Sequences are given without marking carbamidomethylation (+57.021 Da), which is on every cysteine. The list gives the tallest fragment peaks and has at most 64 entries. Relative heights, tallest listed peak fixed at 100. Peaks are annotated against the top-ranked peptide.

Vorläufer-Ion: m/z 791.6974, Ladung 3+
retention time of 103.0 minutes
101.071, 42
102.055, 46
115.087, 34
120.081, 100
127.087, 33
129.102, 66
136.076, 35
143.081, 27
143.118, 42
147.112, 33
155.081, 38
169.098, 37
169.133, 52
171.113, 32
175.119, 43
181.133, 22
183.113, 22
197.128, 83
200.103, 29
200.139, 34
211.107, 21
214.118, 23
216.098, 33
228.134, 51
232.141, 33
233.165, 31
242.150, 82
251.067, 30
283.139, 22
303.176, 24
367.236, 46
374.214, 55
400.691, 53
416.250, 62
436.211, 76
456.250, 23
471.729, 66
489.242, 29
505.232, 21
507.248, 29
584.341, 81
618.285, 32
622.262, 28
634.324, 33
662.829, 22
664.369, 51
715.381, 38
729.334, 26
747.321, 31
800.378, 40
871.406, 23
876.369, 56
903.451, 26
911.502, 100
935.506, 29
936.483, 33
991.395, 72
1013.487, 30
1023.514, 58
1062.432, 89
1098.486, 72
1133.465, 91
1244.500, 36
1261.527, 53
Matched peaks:
101.071  a1+
102.055  imm. E
175.119  y1+
200.103  internal-AAG
200.139  a2+
211.107  b2-NH3+
214.118  internal-AAA
228.134  b2+
232.141  y2+
242.150  internal-AAV
303.176  y3+
374.214  y4+
456.250  b4+
489.242  y5+
618.285  y6+
622.262  y12-H2O++
729.334  b7+
747.321  y7+
800.378  b8+
871.406  b9+
876.369  y8+
991.395  y9+
1013.487  b11+
1062.432  y10+
1133.465  y11+
1244.500  y12-NH3+
1261.527  y12+
Peptide candidates: {"QVEVDSAAAAAVQAADEEEDAAGR": "95%"}
Modifications: none; Calculated monoisotopic mass: 2372.0728 Da; Precursor error: -1.0 ppm; Bond coverage: 18 of 23; Source protein: ZNF380 coiled-coil domain-containing protein (D9Q98_004382, A0A9D4TPV5); Residues: 321-344; Precursor neutral mass: 2372.070 Da; Residues whose order the peaks leave open: Q1-V2, E3-V4, D5-A7

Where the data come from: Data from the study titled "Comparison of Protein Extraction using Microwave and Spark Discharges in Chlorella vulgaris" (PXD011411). organism=Chlorella vulgaris. Sample conditions: material: whole cells; treatment: spark discharge; extract: pellet; time: directly processed. The protease used was trypsin. Which instrument and fragmentation? Q Exactive and HCD.